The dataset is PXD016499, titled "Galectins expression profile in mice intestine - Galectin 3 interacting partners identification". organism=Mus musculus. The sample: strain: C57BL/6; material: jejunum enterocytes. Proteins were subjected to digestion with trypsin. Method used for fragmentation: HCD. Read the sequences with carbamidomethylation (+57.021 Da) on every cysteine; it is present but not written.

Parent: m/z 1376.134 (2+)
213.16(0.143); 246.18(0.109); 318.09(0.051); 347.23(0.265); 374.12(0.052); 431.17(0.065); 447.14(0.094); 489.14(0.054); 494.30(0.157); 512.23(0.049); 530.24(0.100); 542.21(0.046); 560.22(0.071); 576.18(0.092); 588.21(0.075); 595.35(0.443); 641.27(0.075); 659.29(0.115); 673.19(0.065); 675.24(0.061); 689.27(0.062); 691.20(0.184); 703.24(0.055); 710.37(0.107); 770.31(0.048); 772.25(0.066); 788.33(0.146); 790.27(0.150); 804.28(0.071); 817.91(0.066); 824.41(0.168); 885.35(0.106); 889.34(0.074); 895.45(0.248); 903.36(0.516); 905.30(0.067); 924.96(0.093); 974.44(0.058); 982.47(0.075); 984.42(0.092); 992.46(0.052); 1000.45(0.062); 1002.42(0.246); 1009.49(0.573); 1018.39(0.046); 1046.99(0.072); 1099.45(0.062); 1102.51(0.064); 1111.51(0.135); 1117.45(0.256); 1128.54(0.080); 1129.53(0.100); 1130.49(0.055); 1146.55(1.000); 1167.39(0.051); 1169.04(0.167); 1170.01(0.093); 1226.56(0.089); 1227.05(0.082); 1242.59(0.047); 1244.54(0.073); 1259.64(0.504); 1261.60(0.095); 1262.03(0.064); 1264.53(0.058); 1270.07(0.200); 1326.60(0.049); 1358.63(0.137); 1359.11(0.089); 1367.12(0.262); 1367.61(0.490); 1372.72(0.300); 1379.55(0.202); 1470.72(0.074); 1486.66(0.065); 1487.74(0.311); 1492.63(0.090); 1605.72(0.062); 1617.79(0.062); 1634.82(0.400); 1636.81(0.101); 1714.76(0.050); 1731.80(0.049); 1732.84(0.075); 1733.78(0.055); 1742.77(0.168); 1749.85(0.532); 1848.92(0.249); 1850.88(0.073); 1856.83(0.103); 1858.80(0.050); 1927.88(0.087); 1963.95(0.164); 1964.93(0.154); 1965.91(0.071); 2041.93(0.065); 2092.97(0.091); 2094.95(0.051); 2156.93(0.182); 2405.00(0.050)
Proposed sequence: VLSDDEEDVDFDIIHNANDTFTVK, probability 99%
Modifications: none
Elemental formula: C119H179N29O46
Explained intensity: 77%
Bonds covered: 21 of 23
Protein's organism: Mus musculus
Measured neutral mass: 2750.253 Da
Peak labels: y10 (1146.55) | y9 (1009.49) | y15 (1749.85) | b8 (903.36) | y11 (1259.64) | p-NH3^2+ (1367.61) | y5 (595.35) | y14 (1634.82) | y13 (1487.74) | y12 (1372.72) | y3 (347.23) | p-H2O^2+ (1367.12) | b10 (1117.45) | y16 (1848.92) | y8 (895.45) | b9 (1002.42) | b12 (1379.55) | y22^2+ (1270.07) | b19 (2156.93) | y7 (824.41) | b15 (1742.77) | y20^2+ (1169.04) | y17 (1963.95) | y4 (494.30) | b7 (788.33) | b2 (213.16) | y19^2+ (1111.51) | b6 (659.29) | y2 (246.18) | y6 (710.37) | b8-H2O (885.35) | b16 (1856.83) | b5 (530.24) | y10-NH3 (1129.53) | internal SDDE (447.14) | y16^2+ (924.96) | b9-H2O (984.42) | y18 (2092.97) | b13 (1492.63) | y10-H2O (1128.54) | y17^2+ (982.47) | b6-H2O (641.27) | y13-NH3 (1470.72) | b22-H2O^2+ (1244.54) | y18^2+ (1046.99) | y14^2+ (817.91) | y19-H2O^2+ (1102.51) | y14-NH3 (1617.79) | b14 (1605.72) | b10-H2O (1099.45) | b11 (1264.53) | internal DDEE (489.14) | y9-NH3 (992.46) | internal DEE (374.12) | internal SDD (318.09) | b5-H2O (512.23) | y23^2+ (1326.60) | b7-H2O (770.31)